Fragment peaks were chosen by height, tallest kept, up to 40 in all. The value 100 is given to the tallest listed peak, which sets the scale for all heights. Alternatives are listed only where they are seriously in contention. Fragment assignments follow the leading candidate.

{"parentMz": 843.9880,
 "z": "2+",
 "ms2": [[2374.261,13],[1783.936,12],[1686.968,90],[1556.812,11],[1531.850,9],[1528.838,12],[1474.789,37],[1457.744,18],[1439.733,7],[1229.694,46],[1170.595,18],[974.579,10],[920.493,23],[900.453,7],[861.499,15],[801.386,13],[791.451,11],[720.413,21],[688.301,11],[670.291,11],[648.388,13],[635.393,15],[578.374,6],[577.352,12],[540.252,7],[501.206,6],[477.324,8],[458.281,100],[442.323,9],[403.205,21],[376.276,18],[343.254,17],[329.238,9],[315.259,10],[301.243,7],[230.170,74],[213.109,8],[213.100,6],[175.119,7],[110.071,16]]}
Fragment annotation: 376.28 = y1 +K[TMT6plex], 477.32 = y2 +T, 578.37 = y3 +T, 635.39 = y4 +G, 974.58 = y7 +EPL, 1229.69 = y10 +PGT, 343.25 = b1 +[TMT6plex]-L, 458.28 = b2 +D, 315.26 = a1, 1686.97 = p, 230.17 = intact tag
Ranked matches:
* [TMT6plex]-LDPGTEPLGTTK[TMT6plex] (0.99)
PTMs: a TMT 6/10/11-plex tag on the N-terminus and a TMT 6/10/11-plex tag on K12; Mass error: +0.5 ppm; Explained intensity: 52%; Backbone bonds with an ion: 7 of 11; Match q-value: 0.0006; Protein: Testis-expressed protein 264 (TEX264, Q9Y6I9); Position in protein: 289-300; Precursor neutral mass: 1685.961 Da; Residues whose order the peaks leave open: P3-T5, E6-L8

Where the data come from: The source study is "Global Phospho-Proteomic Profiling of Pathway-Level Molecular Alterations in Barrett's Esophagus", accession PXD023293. Taxon: Homo sapiens. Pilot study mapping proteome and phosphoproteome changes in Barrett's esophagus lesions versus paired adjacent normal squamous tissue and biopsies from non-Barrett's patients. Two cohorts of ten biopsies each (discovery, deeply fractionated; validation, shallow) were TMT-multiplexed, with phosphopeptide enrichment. The sample: material: esophageal biopsy; multiplexed: Barrett's esophagus, paired adjacent normal and non-Barrett's control biopsies. Protease used: trypsin. Instrument of acquisition: Q Exactive HF-X. Peaks come from MaxQuant's processed lists, in which most multiply charged fragments are given as 1+.